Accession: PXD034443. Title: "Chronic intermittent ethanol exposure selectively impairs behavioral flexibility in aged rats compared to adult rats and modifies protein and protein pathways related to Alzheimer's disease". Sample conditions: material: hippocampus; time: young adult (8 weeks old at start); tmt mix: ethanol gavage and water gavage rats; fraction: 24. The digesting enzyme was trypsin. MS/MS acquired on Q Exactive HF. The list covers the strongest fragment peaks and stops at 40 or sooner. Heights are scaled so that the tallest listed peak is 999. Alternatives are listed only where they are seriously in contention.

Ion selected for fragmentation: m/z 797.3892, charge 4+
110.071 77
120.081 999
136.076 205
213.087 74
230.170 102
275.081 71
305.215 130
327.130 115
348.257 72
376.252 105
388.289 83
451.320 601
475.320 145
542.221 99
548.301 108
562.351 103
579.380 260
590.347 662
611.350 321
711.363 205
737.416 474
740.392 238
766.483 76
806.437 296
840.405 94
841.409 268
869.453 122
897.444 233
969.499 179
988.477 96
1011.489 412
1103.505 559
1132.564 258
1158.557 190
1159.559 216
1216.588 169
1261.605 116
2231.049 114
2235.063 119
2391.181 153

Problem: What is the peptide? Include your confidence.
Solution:
#1 [+304.2071]-AVDFC[+57.0215]NFIPDNSQLEYTQEC[+57.0215]K[+304.2071], 99%

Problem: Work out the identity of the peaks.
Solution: 120.081 (imm. F), 136.076 (imm. Y), 213.087 (int. PD), 275.081 (int. C[+57.0215]N), 305.215 (cleaved tag), 327.130 (int. PDN), 348.257 (a1), 376.252 (b1), 451.320 (y1), 475.320 (b2), 542.221 (int. PDNSQ), 562.351 (a3), 590.347 (b3), 611.350 (y2), 737.416 (b4), 740.392 (y3), 869.453 (a5), 897.444 (b5), 969.499 (y5), 1011.489 (b6), 1132.564 (y6), 1158.557 (b7), 1159.559 (b7 M+1), 1261.605 (y7)

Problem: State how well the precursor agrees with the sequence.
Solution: Expected m/z 797.3896; deviation -0.6 ppm.

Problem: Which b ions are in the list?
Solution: b1, b2, b3, b4, b5, b6 and b7.

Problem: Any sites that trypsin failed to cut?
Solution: Zero missed sites.